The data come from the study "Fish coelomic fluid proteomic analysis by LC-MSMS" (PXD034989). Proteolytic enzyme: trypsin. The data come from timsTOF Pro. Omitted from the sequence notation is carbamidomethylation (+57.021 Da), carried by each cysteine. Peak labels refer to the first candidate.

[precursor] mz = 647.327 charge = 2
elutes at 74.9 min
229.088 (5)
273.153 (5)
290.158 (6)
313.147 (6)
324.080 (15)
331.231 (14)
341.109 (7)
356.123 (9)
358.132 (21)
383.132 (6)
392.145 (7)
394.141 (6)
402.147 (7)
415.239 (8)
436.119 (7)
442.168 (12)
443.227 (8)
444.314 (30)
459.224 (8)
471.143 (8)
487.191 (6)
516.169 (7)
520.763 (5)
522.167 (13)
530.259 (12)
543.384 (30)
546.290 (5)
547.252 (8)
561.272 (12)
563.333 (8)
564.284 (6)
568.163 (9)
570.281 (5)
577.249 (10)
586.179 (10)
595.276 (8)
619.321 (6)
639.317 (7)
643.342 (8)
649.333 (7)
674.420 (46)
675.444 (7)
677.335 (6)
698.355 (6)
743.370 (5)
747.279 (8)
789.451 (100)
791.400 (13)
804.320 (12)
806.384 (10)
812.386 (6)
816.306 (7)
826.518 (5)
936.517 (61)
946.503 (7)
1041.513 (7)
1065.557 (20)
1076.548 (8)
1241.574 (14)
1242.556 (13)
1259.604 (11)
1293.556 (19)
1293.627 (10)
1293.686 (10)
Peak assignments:
331.23,y3
444.31,y4
543.38,y5
674.42,y6
789.45,y7
936.52,y8
1065.56,y9
229.09,b2
358.13,b3
341.11,b3-17
487.19,b4-18
392.15,internal EFD
394.14,internal FDM
459.22,internal DMVL
Best match: NNEFDMVLALK
Assignment confidence: confident, 99%
Modifications: none
Molecular formula: C57H92N14O18S
Bonds covered: 7 of 10
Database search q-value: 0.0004
Precursor neutral mass: 1292.639 Da
Order taken from the database: A9-K11